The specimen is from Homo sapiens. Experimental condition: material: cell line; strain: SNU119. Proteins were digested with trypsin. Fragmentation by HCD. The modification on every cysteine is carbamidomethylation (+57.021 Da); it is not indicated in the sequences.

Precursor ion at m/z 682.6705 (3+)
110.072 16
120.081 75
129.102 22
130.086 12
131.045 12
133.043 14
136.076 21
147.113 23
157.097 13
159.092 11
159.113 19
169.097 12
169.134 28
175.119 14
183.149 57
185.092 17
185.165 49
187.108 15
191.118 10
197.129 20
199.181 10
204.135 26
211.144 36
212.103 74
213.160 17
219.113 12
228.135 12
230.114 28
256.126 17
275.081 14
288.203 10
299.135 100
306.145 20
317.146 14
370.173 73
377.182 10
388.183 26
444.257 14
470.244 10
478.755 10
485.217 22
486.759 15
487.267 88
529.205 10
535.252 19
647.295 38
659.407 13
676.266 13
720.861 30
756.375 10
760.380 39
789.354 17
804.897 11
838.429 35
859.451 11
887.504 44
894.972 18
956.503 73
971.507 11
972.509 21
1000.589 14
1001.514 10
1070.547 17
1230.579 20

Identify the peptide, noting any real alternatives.
(carb)-SVSAFAPICNPVLCPWGK
Conf.: high, 99%

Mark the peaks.
y1 at 147.113 | y2 at 204.135 | y4 at 487.267 | y5 at 647.295 | y6 at 760.380 | y7 at 859.451 | y8 at 956.503 | y8++ at 478.755 | y9 at 1070.547 | y10 at 1230.579 | y12++ at 720.861 | y13++ at 756.375 | b1 at 131.045 | b2 at 230.114 | b3 at 317.146 | b4 at 388.183 | b5 at 535.252 | y1-H2O at 129.102 | y1-NH3 at 130.086 | y2-NH3 at 187.108 | y4-NH3 at 470.244 | b2-H2O at 212.103 | b3-H2O at 299.135 | b4-H2O at 370.173 | internal-AP at 169.097 | internal-PV-CO at 169.134 | internal-PI-CO at 183.149 | internal-VL-CO at 185.165 | internal-AF-CO at 191.118 | internal-PV at 197.129 | internal-PI at 211.144 | internal-VL at 213.160 | internal-AF at 219.113 | internal-CN at 275.081 | internal-SAF at 306.145 | internal-SAFA at 377.182 | internal-PICN at 485.217 | F immonium at 120.081 | C(cam) immonium at 133.043 | W immonium at 159.092

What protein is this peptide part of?
S-formylglutathione hydrolase (ESD, P10768), residues 168 to 185.

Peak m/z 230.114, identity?
The peak at m/z 230.114 is the ion b2, which here means the first 2 residues (SV), charge 1+.